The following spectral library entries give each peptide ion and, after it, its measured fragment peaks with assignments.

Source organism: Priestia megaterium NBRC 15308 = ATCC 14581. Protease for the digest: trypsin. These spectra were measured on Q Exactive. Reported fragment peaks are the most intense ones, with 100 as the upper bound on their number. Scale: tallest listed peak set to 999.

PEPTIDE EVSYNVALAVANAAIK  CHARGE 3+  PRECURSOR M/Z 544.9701
120.081	326	?
126.054	104	?
127.049	69	?
129.102	642	y1-H2O
130.065	216	?
130.086	259	y1-NH3
136.075	677	imm Y
143.118	423	internal-VA-CO
147.113	459	y1
157.133	202	internal-AL-CO
158.092	118	internal-AN-CO
159.091	144	?
171.113	158	internal-VA
173.128	66	?
175.119	471	?
183.112	555	?
185.129	179	internal-AL
185.165	76	?
186.087	279	internal-AN
186.123	141	internal-NV-CO
187.109	51	internal-VS
201.124	410	a2
211.107	156	b2-H2O
214.119	226	internal-NV
223.107	356	?
226.085	63	?
229.118	79	b2
232.140	99	?
256.165	139	internal-ALA
257.123	718	internal-ANA
260.197	330	y2
278.114	214	internal-YN
283.141	144	?
285.155	228	internal-NVA
288.203	145	?
298.141	155	b3-H2O
311.135	251	?
328.162	543	internal-ANAA
328.194	63	?
331.233	272	y3
332.160	152	?
365.145	348	internal-SYN
382.125	61	?
382.170	71	?
402.272	189	y4
415.197	130	?
424.217	108	?
427.232	203	?
441.243	65	?
443.193	88	?
446.205	123	?
453.245	112	?
461.201	135	b4-H2O
501.059	71	?
511.417	61	?
516.313	497	y5
575.242	279	b5-H2O
587.354	999	y6
593.254	181	b5
594.329	72	?
646.278	62	?
674.310	592	b6-H2O
686.419	393	y7
687.432	139	?
692.323	69	b6
746.347	170	?
757.458	425	y8
870.531	94	y9
Estimated probability: 99%

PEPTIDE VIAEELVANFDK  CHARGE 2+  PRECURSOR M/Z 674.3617
102.055	26	imm E
110.071	11	?
120.081	44	imm F
129.102	68	y1-H2O
130.065	13	?
130.086	42	y1-NH3
136.076	54	?
147.113	70	y1
155.081	30	?
157.133	31	internal-IA-CO
171.112	17	internal-VA
173.092	96	internal-AE-CO
185.130	39	internal-IA
185.165	999	a2
186.087	43	internal-AN
193.097	12	?
197.128	17	?
201.087	183	internal-AE
213.160	400	b2
215.139	18	internal-EL-CO
218.150	12	?
226.118	25	?
229.118	17	?
234.124	16	?
239.175	15	?
241.081	22	internal-EE-H2O
243.133	32	internal-EL
244.128	17	y2-H2O
259.092	36	internal-EE
262.140	83	y2
284.197	74	b3
285.155	25	internal-VAN
300.156	10	?
314.169	24	internal-IAE
324.191	25	internal-ELV-H2O
330.129	108	internal-AEE
333.155	16	internal-ANF
342.201	22	internal-ELV
354.166	27	internal-EEL-H2O
372.178	27	internal-EEL
377.145	21	internal-NFD
395.228	19	b4-H2O
398.193	10	?
409.207	89	y3
413.238	15	b4
415.216	13	?
429.199	12	?
431.156	15	?
443.213	63	internal-IAEE
448.181	18	internal-ANFD
453.235	11	?
497.258	19	?
506.223	34	y4-NH3
523.251	98	y4
542.285	23	b5
547.251	12	?
577.259	18	y5-NH3
594.288	205	y5
693.354	105	y6
806.440	60	y7
935.485	37	y8
1064.517	17	y9
1135.563	45	y10
Estimated probability: 99%